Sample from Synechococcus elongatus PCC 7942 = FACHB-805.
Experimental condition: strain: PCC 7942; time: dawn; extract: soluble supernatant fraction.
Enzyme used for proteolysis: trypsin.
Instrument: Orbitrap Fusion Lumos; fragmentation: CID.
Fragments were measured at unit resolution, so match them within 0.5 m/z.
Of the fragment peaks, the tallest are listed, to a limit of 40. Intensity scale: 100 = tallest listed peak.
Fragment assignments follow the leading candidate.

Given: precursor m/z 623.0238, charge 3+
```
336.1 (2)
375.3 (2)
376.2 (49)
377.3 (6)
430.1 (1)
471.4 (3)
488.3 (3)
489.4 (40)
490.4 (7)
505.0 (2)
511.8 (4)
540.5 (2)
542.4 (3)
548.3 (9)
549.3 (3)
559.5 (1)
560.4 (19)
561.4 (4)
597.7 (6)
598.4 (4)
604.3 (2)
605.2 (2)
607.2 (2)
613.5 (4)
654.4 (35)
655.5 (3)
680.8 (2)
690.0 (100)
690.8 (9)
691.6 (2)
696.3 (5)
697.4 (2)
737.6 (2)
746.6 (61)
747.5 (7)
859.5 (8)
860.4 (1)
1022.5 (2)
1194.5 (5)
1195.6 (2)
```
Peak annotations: [(376.2, "y1"), (377.3, "y1 iso1"), (471.4, "y2-H2O"), (489.4, "y2"), (490.4, "y2 iso1"), (511.8, "b7++"), (542.4, "y3-H2O"), (560.4, "y3"), (561.4, "y3 iso1"), (654.4, "b10++"), (690.0, "b11++"), (746.6, "b12++"), (859.5, "b6"), (860.4, "b6 iso1"), (1022.5, "b7"), (1194.5, "b9"), (1195.6, "b9 iso1")]
Ranking:
1. (tmt)-SSLDQVYGDLALK(tmt) (99%)
Calculated mass: 1866.0504 Da | Error: -0.5 ppm | Explained intensity: 82% | Bonds covered: 6 of 12 | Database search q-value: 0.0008 | Protein match: Photosystem II extrinsic protein O (psbO, P11472) | Location: 104-116 | Species: Synechococcus elongatus | Order not shown by the fragments: S1-V6, G8-D9